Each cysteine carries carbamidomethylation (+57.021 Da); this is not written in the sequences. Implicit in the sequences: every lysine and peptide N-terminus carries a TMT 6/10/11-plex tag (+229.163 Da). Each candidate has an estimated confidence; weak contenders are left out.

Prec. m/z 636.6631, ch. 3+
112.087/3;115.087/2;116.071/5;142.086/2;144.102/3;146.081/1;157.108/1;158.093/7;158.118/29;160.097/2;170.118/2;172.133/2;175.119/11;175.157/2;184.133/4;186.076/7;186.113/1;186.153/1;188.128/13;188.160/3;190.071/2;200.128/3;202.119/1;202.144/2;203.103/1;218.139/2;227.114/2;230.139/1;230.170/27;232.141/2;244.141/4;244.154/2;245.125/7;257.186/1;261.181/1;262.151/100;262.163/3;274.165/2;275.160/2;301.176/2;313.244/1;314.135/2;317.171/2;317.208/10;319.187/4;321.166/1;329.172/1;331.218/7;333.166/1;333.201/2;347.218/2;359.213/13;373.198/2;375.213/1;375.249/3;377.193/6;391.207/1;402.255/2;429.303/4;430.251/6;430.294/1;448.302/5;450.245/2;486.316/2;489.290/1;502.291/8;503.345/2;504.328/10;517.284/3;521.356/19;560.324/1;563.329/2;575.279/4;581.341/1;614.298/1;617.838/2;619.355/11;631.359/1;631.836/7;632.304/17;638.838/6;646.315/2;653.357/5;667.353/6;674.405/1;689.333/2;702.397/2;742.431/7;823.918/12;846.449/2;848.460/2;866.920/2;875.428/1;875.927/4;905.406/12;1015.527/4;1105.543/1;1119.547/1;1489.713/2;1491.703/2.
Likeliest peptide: EASDGTDKAPTDSR
Probability: 99%
Error: +1.9 ppm
Matched intensity: 53%
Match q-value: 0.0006
Species: Mus musculus
Residues whose order the peaks leave open: T6-D7, P10-D12
Peak labels:
- 175.119: y1
- 262.151: y2
- 575.279: y5
- 646.315: y6
- 502.291: y7(2+)
- 638.838: y10(2+)
- 359.213: b1
- 430.251: b2
- 517.284: b3
- 632.304: b4
- 689.333: b5
- 905.406: b7
- 631.836: b8(2+)
- 667.353: b9(2+)
- 823.918: b12(2+)
- 157.108: y1-18
- 158.093: y1-17
- 244.141: y2-18
- 245.125: y2-17
- 614.298: b4-18
- 331.218: a1
- 402.255: a2
- 489.290: a3
- 314.135: int. PTD
- 429.303: int. KA
- 631.359: int. GTDK
- 112.087: imm(R-17)
- 230.170: intact tag

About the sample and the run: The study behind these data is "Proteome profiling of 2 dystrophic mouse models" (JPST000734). Sample species: Mus musculus. Recorded for this sample: strain: C57BL/6 background; material: tibialis anterior muscle; health: mixed: healthy and Duchenne muscular dystrophy models; multiplexed genotypes: wild type, mdx, mdx52 (3 mice each); fraction: IEF fraction 22. Digest: trypsin. Acquired on Q Exactive with HCD.